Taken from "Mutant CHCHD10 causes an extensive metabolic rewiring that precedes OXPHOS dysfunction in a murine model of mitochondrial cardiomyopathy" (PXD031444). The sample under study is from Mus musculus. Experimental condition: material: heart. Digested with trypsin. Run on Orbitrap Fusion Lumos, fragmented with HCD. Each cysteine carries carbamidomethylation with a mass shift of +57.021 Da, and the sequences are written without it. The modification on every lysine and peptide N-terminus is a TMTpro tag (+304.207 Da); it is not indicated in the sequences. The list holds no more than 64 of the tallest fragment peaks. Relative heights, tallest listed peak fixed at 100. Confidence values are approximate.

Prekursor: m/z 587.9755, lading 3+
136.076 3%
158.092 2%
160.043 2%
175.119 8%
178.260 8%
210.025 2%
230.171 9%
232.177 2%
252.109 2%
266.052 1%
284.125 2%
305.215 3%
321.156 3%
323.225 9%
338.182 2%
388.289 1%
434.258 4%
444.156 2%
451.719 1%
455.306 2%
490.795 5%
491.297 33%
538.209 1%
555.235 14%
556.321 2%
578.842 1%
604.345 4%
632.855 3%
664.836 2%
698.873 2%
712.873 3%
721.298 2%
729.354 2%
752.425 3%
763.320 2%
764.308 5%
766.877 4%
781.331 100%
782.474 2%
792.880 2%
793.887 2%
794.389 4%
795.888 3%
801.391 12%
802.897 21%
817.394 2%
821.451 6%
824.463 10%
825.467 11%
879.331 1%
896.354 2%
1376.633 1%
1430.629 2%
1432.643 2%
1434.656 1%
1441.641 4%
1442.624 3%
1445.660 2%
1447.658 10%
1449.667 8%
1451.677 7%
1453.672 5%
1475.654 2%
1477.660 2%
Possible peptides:
1) EKDPEGCYR (confidence 0.99)
Modifications: only the fixed ones | Calculated monoisotopic mass: 1760.9013 Da | Precursor mass error: +1.9 ppm | Matched intensity: 52% | Cleavages seen: 7 of 8 | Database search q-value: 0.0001 | Protein: Cytochrome c oxidase assembly factor 7 (Coa7, Q921H9) | Stretches of unproven order: P4-E5
Interpreted peaks: 175.119 [y1], 338.182 [y2], 555.235 [y4], 781.331 [y6], 896.354 [y7], 664.836 [y8++], 434.258 [b1], 491.297 [b3++], 604.345 [b5++], 632.855 [b6++], 712.873 [b7++], 158.092 [y1-NH3], 321.156 [y2-NH3], 538.209 [y4-NH3], 763.320 [y6-H2O], 764.308 [y6-NH3], 879.331 [y7-NH3], 284.125 [internal PEG], 444.156 [internal PEGC], 136.076 [immonium Y], 305.215 [cleaved tag]